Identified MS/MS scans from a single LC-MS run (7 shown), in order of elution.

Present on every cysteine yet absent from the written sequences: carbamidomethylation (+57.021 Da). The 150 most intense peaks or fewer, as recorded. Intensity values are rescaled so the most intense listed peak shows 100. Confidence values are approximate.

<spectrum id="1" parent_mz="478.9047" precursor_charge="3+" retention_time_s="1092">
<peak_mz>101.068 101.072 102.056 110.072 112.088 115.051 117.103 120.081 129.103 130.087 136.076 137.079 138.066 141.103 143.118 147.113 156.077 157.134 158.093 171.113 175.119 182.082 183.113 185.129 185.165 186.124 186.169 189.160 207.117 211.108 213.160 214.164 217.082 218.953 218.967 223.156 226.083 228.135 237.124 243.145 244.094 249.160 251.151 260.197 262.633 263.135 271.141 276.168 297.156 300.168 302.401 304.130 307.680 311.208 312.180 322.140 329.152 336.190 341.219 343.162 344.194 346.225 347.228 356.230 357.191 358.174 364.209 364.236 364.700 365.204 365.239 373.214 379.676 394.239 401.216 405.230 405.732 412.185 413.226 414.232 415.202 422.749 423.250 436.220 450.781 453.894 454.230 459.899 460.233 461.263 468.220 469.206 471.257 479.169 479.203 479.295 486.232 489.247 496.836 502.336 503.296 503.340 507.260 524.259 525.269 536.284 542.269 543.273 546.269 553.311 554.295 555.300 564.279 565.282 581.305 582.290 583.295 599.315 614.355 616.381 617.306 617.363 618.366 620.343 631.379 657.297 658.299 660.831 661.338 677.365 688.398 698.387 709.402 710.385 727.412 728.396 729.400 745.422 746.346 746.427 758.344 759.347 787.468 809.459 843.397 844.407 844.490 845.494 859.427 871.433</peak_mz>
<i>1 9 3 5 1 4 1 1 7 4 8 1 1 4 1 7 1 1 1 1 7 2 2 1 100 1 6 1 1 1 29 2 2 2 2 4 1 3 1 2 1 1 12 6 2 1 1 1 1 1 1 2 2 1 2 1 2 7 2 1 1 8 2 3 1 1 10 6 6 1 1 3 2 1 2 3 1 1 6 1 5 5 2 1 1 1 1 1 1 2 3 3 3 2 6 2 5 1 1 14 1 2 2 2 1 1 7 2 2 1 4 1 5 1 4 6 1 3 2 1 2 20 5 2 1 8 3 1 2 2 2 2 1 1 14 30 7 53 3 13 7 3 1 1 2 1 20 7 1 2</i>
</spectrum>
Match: K(+114.04)GTYLTDETHR
Confidence: 0.90
Mass error: +1.6 ppm; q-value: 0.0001; From protein: Membrane cofactor protein (CD46, P15529); Organism: Homo sapiens
Fragment matches: 136.076: Imm-Y | 657.297: y5 | 175.119: y1 | 758.344: y6 | 542.269: y4 | 413.226: y3 | 110.072: Imm-H | 564.279: b4 | 759.347: y6 isotope | 102.056: Imm-E | 658.299: y5 isotope | 312.180: y2 | 262.633: y4-H2O²⁺ | 524.259: y4-H2O | 329.152: y5²⁺ | 401.216: b3 | 546.269: b4-H2O | 379.676: y6²⁺ | 543.273: y4 isotope | 677.365: b5 | 871.433: y7 | 207.117: y3²⁺ | 300.168: b2 | 158.093: y1-NH3 | 565.282: b4 isotope | 137.079: Imm-Y isotope | 536.284: a4 | 436.220: y7²⁺ | 414.232: y3 isotope | 112.088: Imm-R-NH3 | 263.135: y4-H2O²⁺ isotope

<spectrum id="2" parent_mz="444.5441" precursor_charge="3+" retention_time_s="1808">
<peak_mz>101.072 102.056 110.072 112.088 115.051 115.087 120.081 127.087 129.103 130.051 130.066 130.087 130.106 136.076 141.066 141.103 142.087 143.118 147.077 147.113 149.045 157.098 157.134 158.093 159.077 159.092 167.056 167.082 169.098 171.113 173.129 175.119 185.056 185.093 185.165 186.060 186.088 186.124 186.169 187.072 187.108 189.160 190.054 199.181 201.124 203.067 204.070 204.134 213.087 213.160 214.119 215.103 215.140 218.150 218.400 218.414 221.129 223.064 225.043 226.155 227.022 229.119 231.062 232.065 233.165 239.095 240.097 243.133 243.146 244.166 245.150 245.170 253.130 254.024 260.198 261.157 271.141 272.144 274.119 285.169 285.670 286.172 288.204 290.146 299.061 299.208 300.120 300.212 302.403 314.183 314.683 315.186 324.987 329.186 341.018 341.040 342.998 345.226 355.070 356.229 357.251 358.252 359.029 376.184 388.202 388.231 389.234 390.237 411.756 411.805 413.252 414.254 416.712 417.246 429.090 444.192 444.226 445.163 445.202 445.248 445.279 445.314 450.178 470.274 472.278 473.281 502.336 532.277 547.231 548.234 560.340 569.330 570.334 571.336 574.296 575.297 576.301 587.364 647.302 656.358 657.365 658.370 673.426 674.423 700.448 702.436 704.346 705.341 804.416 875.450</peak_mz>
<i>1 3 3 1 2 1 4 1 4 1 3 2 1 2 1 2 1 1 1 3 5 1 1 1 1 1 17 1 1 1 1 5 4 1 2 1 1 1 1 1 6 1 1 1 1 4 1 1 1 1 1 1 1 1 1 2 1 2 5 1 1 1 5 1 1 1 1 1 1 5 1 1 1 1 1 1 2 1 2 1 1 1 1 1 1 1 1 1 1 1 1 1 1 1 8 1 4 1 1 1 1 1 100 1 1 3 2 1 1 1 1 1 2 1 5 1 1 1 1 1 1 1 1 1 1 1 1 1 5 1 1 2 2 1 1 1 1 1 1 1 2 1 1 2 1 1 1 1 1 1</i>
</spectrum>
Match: LK(+114.04)NWEPCDR
Confidence: 0.90
Mass error: +1.2 ppm; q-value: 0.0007; From protein: E3 ubiquitin-protein ligase XIAP (XIAP, P98170); Organism: Homo sapiens
Fragment matches: 547.231: y4 | 175.119: y1 | 102.056: Imm-E | 274.119: y4²⁺ | 656.358: b4 | 548.234: y4 isotope | 450.178: y3 | 356.229: b2 | 159.092: Imm-W | 158.093: y1-NH3 | 290.146: y2 | 470.274: b3 | 112.088: Imm-R-NH3

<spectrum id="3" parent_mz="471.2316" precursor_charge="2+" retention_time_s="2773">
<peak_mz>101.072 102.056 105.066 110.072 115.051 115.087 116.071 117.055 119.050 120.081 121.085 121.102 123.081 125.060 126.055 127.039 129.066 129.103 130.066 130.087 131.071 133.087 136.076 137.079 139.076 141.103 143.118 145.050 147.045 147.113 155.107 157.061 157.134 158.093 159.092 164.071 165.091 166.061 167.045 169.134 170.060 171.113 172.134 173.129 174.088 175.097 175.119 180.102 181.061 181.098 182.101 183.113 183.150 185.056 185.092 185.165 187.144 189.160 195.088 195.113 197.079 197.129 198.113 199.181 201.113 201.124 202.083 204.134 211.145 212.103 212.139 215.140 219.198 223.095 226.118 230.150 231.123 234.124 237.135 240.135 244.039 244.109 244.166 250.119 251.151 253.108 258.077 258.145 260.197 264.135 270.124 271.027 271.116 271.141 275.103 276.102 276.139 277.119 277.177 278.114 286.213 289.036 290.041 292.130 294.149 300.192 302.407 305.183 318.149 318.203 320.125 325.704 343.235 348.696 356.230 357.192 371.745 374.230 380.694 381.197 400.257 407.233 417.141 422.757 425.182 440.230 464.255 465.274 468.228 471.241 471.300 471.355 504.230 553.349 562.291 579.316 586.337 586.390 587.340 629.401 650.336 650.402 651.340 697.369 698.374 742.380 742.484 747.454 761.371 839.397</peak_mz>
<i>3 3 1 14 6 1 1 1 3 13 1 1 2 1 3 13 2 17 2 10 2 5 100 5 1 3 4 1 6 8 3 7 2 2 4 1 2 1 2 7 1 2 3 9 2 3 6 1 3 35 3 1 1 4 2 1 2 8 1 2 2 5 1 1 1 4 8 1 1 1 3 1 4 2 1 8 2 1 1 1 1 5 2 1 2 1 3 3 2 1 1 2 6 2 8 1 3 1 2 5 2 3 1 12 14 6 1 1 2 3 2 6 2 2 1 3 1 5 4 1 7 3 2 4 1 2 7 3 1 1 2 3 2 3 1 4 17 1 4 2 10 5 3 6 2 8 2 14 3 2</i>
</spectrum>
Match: YQWGIM(+15.99)K
Confidence: 0.99
Mass error: +1.0 ppm; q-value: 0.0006; From protein: Leucine--tRNA ligase, cytoplasmic (LARS1, Q9P2J5); Organism: Homo sapiens
Fragment matches: 136.076: Imm-Y | 586.337: y5-CH4SO | 129.103: y1-H2O | 294.149: y2 | 292.130: b2 | 650.336: y5 | 130.087: y1-NH3 | 147.113: y1 | 230.150: y2-CH4SO | 275.103: b2-NH3 | 464.255: y4 | 400.257: y4-CH4SO | 137.079: Imm-Y isotope | 159.092: Imm-W | 587.340: y5-CH4SO isotope | 761.371: y6-NH3 | 357.192: int(WGI) | 651.340: y5 isotope | 101.072: Imm-Q | 407.233: y3 | 276.139: y2-H2O | 504.230: int(WGIM(+15.99)) | 318.149: int(GIM(+15.99)) | 343.235: y3-CH4SO | 277.119: y2-NH3 | 264.135: a2

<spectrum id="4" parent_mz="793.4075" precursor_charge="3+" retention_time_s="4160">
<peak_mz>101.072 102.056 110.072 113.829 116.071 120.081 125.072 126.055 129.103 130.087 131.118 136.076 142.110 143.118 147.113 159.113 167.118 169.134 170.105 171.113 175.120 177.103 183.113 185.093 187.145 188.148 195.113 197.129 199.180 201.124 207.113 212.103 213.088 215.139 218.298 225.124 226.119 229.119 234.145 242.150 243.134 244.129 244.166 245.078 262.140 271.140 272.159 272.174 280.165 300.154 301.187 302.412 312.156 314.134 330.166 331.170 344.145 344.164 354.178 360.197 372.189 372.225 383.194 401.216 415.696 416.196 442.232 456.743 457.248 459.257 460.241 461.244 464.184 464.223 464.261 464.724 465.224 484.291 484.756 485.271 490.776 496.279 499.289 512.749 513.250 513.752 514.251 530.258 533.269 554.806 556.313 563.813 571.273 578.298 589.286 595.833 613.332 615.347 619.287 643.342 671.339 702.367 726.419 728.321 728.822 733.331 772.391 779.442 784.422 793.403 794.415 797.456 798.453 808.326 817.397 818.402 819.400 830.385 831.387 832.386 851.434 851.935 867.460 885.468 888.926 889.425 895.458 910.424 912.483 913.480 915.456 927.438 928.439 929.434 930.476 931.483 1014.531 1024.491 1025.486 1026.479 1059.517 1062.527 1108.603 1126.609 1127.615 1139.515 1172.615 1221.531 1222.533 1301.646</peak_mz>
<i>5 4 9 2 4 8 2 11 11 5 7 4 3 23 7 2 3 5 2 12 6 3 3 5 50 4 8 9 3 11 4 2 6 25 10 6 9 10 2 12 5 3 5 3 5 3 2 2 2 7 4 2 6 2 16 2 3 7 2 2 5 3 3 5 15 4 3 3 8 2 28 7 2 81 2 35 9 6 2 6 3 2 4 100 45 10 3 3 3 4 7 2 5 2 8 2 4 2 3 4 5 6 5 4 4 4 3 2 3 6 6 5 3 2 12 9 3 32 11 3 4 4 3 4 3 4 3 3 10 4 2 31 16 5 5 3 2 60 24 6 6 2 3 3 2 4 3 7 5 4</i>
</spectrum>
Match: IQK(+114.04)ELADITLDPPPNCSAGPK
Confidence: 0.99
Mass error: +2.5 ppm; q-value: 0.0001; From protein: Ubiquitin-conjugating enzyme E2 E1 (UBE2E1, P51965); Organism: Homo sapiens
Fragment matches: 512.749: y10²⁺ | 464.223: y9²⁺ | 1024.491: y10 | 187.145: int(IT-CO) | 513.250: y10²⁺ isotope | 464.724: y9²⁺ isotope | 830.385: y8 | 927.438: y9 | 215.139: int(IT) | 1025.486: y10 isotope | 928.439: y9 isotope | 330.166: int(DIT) | 415.696: y8²⁺ | 242.150: b2 | 129.103: y1-H2O | 201.124: int(DI-CO) | 831.387: y8 isotope | 229.119: int(DI) | 513.752: y10²⁺ 2nd isotope | 912.483: b7 | 226.119: int(AGP) | 197.129: int(IT-H2O) | 465.224: y9²⁺ 2nd isotope | 195.113: int(PP) | 147.113: y1 | 556.313: int(K(+114.04)ELA) | 300.154: int(LAD) | 312.156: int(DIT-H2O) | 793.403: parent³⁺ | 1059.517: b19-NH3²⁺ | 485.271: int(K(+114.04)EL) | 225.124: b2-NH3 | 484.291: b3 | 213.088: int(DP) | 797.456: b6 | 101.072: Imm-Q | 185.093: int(DP-CO) | 130.087: y1-NH3 | 929.434: y9 2nd isotope | 726.419: b5 | 243.134: int(EL) | 244.166: y2 | 372.189: int(K(+114.04)E) | 913.480: b7 isotope | 613.332: b4 | 102.056: Imm-E | 188.148: int(IT-CO) isotope | 1139.515: y11 | 554.806: b9-H2O²⁺ | 733.331: y7 | 416.196: y8²⁺ isotope | 301.187: y3 | 456.743: b7²⁺ | 442.232: y5-NH3 | 1126.609: b9 | 895.458: b7-NH3 | 372.225: y4 | 832.386: y8 2nd isotope | 1108.603: b9-H2O | 798.453: b6 isotope | 619.287: y6 | 167.118: int(PP-CO) | 514.251: y10²⁺ 3rd isotope | 1127.615: b9 isotope | 779.442: b6-H2O | 331.170: int(DIT) isotope | 212.103: int(PN) | 459.257: y5 | 354.178: int(K(+114.04)E-H2O) | 563.813: b9²⁺

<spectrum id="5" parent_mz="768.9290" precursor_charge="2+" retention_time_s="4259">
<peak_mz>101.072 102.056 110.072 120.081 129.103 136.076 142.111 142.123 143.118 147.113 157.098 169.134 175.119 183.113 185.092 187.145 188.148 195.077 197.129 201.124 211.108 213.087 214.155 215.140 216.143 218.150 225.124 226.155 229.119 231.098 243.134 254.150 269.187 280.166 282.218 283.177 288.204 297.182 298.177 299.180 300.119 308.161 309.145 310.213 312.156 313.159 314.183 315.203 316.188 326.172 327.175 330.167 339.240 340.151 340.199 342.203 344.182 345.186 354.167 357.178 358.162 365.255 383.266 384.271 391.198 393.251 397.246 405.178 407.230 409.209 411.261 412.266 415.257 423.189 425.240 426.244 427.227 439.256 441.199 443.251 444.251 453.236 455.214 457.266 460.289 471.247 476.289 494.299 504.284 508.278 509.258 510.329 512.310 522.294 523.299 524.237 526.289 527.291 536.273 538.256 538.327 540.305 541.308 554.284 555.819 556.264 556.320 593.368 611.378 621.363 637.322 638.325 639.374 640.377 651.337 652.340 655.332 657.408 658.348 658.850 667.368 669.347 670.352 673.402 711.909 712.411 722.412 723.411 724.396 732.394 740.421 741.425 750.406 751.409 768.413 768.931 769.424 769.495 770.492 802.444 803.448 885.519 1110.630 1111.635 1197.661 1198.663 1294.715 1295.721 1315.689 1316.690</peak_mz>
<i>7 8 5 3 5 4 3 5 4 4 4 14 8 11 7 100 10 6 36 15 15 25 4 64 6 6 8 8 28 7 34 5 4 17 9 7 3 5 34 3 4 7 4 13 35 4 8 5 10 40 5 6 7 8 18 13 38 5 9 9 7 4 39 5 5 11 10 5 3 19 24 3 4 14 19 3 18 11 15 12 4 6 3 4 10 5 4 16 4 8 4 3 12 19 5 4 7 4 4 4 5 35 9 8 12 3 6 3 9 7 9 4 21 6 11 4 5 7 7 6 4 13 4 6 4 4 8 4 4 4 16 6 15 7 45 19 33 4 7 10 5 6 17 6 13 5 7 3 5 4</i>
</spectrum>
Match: K(+114.04)PSPQDIAQAVLR
Confidence: 0.90
Mass error: +0.9 ppm; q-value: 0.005; From protein: E3 ubiquitin-protein ligase RNF213 (RNF213, Q63HN8); Organism: Homo sapiens
Fragment matches: 768.931: parent²⁺ | 427.227: b3 | 340.199: b2 | 1110.630: y10 | 1197.661: y11 | 555.819: y10²⁺ | 175.119: y1 | 657.408: y6 | 101.072: Imm-Q | 1294.715: y12 | 1111.635: y10 isotope | 556.320: y10²⁺ isotope | 885.519: y8 | 1198.663: y11 isotope | 288.204: y2 | 1295.721: y12 isotope

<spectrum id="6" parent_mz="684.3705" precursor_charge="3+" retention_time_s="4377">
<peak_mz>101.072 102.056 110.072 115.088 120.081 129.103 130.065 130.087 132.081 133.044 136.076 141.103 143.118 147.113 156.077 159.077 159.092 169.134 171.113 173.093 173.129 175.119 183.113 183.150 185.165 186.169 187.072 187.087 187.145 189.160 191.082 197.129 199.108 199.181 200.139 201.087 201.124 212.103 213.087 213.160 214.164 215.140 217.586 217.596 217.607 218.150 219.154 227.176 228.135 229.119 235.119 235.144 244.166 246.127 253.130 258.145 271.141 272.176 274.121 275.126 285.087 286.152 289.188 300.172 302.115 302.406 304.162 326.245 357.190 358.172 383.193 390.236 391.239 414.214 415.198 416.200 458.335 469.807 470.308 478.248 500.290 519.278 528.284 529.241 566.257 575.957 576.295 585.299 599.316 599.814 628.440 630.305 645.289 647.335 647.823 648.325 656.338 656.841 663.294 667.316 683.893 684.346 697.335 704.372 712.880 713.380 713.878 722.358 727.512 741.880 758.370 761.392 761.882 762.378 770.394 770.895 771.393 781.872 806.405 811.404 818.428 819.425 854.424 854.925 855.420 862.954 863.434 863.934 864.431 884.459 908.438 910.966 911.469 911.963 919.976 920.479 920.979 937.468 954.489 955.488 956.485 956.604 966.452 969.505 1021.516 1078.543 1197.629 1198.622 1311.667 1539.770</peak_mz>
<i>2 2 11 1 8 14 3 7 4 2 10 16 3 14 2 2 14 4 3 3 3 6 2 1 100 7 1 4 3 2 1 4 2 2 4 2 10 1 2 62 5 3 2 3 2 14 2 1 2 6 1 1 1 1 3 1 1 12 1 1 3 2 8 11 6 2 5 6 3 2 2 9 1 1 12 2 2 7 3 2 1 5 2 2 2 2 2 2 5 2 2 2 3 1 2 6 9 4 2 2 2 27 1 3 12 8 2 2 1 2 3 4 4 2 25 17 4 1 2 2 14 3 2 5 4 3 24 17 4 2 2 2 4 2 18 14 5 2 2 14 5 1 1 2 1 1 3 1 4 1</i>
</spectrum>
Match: LVLWDINK(+114.04)HGLEETAAK
Confidence: 0.99
Mass error: +2.4 ppm; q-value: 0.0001; From protein: Estradiol 17-beta-dehydrogenase 11 (HSD17B11, Q8NBQ5); Organism: Homo sapiens
Fragment matches: 185.165: a2 | 213.160: b2 | 770.394: y13²⁺ | 863.434: y14²⁺ | 919.976: y15²⁺ | 770.895: y13²⁺ isotope | 863.934: y14²⁺ isotope | 147.113: y1 | 920.479: y15²⁺ isotope | 955.488: y9 | 129.103: y1-H2O | 818.428: y8 | 159.092: Imm-W | 218.150: y2 | 415.198: int(LWD) | 712.880: y12²⁺ | 272.176: int(LW-CO) | 110.072: Imm-H | 300.172: int(LW) | 201.124: y2-NH3 | 390.236: y4 | 656.338: y11²⁺ | 713.380: y12²⁺ isotope | 289.188: y3 | 186.169: a2 isotope | 130.087: y1-NH3 | 229.119: int(DI) | 302.115: int(WD) | 648.325: y6 | 326.245: b3 | 956.485: y9 isotope | 599.316: y10²⁺ | 854.925: y14-NH3²⁺ | 214.164: b2 isotope | 920.979: y15²⁺ 2nd isotope | 519.278: y5 | 200.139: y2-H2O | 656.841: y11²⁺ isotope | 911.469: y15-NH3²⁺ | 771.393: y13²⁺ 2nd isotope | 1311.667: y11 | 864.431: y14²⁺ 2nd isotope | 855.420: y14-NH3²⁺ isotope | 761.882: y13-NH3²⁺ | 143.118: int(GL-CO) | 357.190: int(NK(+114.04)) | 173.093: int(TA) | 171.113: int(GL) | 819.425: y8 isotope | 1197.629: y10 | 704.372: y12-NH3²⁺ | 854.424: y14-H2O²⁺ | 762.378: y13-NH3²⁺ isotope | 575.957: y14³⁺ | 910.966: y15-H2O²⁺ | 102.056: Imm-E | 478.248: y9²⁺ | 416.200: int(LWD) isotope | 228.135: int(IN) | 911.963: y15-NH3²⁺ isotope | 576.295: y14³⁺ isotope | 599.814: y10²⁺ isotope | 529.241: int(WDIN) | 937.468: y9-H2O | 528.284: int(LWDI) | 630.305: y6-H2O | 585.299: int(DINK(+114.04)) | 969.505: y16²⁺ | 219.154: y2 isotope | 713.878: y12²⁺ 2nd isotope | 647.823: y11-NH3²⁺ | 647.335: y11-H2O²⁺ | 1539.770: y13 | 391.239: y4 isotope | 274.121: int(WD-CO)

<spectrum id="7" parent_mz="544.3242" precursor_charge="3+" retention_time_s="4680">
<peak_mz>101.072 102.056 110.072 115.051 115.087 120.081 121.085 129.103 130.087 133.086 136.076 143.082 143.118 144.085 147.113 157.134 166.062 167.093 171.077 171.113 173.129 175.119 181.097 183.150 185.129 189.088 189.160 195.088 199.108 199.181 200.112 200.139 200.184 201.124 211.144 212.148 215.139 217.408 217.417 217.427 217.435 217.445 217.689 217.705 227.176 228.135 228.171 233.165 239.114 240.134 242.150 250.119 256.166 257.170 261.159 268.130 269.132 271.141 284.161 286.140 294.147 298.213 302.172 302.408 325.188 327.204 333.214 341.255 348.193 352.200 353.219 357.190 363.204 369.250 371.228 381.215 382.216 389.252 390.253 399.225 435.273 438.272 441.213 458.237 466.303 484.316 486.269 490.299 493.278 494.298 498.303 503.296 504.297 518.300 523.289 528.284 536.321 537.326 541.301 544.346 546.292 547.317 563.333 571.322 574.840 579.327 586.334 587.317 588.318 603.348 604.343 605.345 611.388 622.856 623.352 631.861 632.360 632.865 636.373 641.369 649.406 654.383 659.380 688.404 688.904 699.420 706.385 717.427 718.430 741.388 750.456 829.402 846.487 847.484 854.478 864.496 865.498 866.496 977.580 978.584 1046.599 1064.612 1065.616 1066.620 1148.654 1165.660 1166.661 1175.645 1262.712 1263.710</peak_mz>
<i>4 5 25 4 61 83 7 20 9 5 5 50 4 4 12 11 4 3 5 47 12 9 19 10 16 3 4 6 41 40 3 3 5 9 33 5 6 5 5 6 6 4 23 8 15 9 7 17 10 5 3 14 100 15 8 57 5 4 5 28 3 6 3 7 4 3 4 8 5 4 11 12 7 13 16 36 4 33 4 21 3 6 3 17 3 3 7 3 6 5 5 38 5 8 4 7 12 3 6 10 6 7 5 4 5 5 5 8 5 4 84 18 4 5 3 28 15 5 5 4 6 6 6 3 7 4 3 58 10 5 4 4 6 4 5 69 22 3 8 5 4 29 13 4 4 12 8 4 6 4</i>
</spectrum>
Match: AAILPTSIFLTNK(+114.04)K
Confidence: 0.99
Mass error: +3.3 ppm; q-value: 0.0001; From protein: Protein arginine N-methyltransferase 5 (PRMT5, O14744); Organism: Homo sapiens
Fragment matches: 256.166: b3 | 604.343: y4 | 120.081: Imm-F | 864.496: y6 | 115.087: a2 | 717.427: y5 | 268.130: int(PTS-H2O) | 143.082: b2 | 171.113: int(PT-CO) | 199.108: int(PT) | 199.181: int(IL-CO) | 503.296: y3 | 211.144: int(LP) | 389.252: y2 | 1064.612: y8 | 631.861: y10²⁺ | 286.140: int(PTS) | 865.498: y6 isotope | 399.225: int(LPTS) | 129.103: y1-H2O | 181.097: int(PT-H2O) | 605.345: y4 isotope | 233.165: int(IF-CO) | 458.237: int(TNK(+114.04)) | 185.129: int(AI) | 257.170: b3 isotope | 227.176: int(IL) | 632.360: y10²⁺ isotope | 1065.616: y8 isotope | 369.250: b4 | 357.190: int(NK(+114.04)) | 1165.660: y9 | 173.129: int(SI-CO) | 147.113: y1 | 157.134: int(AI-CO) | 718.430: y5 isotope | 183.150: int(LP-CO) | 130.087: y1-NH3 | 201.124: int(SI) | 977.580: y7 | 261.159: int(IF) | 587.317: y4-NH3 | 1166.661: y9 isotope | 341.255: a4 | 228.171: a3 | 486.269: y3-NH3 | 121.085: Imm-F isotope | 546.292: int(PTSIF) | 1262.712: y10 | 659.380: int(PTSIFL) | 846.487: y6-H2O | 654.383: b7 | 298.213: int(AIL) | 215.139: int(LT) | 622.856: y10-H2O²⁺ | 284.161: int(TSI-H2O) | 978.584: y7 isotope | 636.373: b7-H2O | 504.297: y3 isotope | 586.334: y4-H2O | 588.318: y4-NH3 isotope | 200.184: int(IL-CO) isotope | 632.865: y10²⁺ 2nd isotope | 348.193: int(SIF) | 171.077: int(TS-H2O) | 212.148: int(LP) isotope | 269.132: int(PTS-H2O) isotope | 847.484: y6-H2O isotope | 699.420: y5-H2O | 571.322: int(LTNK(+114.04)) | 1066.620: y8 2nd isotope | 1263.710: y10 isotope | 144.085: b2 isotope | 1046.599: y8-H2O | 390.253: y2 isotope | 200.112: int(PT) isotope | 866.496: y6 2nd isotope | 466.303: b5 | 189.088: int(TS) | 623.352: y10-H2O²⁺ isotope | 302.172: int(TSI) | 688.404: y11²⁺

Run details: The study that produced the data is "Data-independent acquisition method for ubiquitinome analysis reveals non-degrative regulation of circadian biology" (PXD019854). The sample derives from Homo sapiens. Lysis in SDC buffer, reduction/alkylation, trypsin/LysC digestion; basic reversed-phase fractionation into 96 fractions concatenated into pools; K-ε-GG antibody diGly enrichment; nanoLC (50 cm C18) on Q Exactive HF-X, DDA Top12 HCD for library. Conditions of this sample: strain: U2OS; material: cells; treatment: MG132 (proteasome inhibitor); dose: 10 µM; time: 4 h; medium: DMEM with 10% fetal bovine serum; extract: diGly (K-ε-GG) antibody enrichment; fraction: pool P1. Proteins were digested with trypsin. The method of fragmentation was HCD.